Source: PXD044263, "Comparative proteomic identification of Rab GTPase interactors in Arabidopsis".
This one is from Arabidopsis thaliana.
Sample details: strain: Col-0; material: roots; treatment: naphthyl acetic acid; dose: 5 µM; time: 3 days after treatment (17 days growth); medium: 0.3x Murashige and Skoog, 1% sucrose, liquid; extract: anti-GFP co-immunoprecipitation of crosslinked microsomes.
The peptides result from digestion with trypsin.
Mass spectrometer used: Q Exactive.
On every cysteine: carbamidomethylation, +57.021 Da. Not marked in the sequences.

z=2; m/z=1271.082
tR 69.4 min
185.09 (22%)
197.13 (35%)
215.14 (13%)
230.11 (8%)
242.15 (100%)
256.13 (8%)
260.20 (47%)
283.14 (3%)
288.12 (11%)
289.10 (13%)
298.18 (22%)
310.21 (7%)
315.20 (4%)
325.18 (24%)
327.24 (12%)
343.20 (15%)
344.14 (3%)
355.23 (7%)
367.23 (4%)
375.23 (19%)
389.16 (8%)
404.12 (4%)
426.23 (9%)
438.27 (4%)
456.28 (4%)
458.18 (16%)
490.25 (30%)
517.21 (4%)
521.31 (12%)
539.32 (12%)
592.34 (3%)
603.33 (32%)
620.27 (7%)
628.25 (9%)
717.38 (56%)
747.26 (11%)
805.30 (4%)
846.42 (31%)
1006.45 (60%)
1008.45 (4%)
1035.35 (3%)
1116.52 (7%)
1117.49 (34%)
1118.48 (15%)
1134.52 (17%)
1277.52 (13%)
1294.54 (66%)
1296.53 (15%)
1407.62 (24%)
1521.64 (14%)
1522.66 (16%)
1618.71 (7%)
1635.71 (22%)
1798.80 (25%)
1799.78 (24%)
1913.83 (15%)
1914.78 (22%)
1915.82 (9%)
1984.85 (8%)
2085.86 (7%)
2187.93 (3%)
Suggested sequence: AGLLTTADYNNLCQCENLDDIK (99%)
PTMs: only the fixed ones; Intensity explained: 71%; Measured neutral mass: 2540.149 Da; Residues whose order the peaks leave open: A1-L3, C13-Q14, I21-K22
Fragment matches: 242.15 -> b3, 1294.54 -> y10, 1006.45 -> y8, 717.38 -> y6, 260.20 -> y2, 197.13 -> internal LT-H2O, 1117.49 -> y9-NH3, 603.33 -> y5, 846.42 -> y7, 490.25 -> y4, 1798.80 -> y14, 1407.62 -> y11, 1635.71 -> y13, 375.23 -> y3, 1134.52 -> b11, 1913.83 -> y15, 1521.64 -> y12, 215.14 -> internal LT, 289.10 -> internal CQ, 1277.52 -> y10-NH3, 539.32 -> b6-H2O, 327.24 -> a4, 288.12 -> internal TAD, 1984.85 -> y16, 389.16 -> internal TTAD, 355.23 -> b4, 1618.71 -> y13-NH3, 1116.52 -> b11-H2O, 2085.86 -> y17, 404.12 -> internal CEN, 438.27 -> b5-H2O, 517.21 -> internal CENL, 456.28 -> b5